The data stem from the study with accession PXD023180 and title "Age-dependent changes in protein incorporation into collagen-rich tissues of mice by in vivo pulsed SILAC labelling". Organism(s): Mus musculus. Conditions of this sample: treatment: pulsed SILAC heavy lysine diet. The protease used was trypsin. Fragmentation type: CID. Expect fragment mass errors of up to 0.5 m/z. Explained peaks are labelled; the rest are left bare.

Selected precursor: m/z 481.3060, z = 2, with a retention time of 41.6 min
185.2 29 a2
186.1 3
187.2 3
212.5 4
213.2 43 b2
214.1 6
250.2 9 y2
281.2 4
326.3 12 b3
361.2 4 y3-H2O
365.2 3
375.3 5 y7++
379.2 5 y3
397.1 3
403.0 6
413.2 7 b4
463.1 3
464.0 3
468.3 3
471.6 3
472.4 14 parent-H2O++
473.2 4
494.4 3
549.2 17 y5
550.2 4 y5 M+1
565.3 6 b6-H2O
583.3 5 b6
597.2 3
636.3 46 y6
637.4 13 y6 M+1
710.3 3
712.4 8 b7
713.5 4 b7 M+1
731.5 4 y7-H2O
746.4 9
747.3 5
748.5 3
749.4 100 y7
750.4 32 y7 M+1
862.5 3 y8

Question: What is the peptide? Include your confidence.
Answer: VLISGLEPK[Label:13C(6)] - 0.99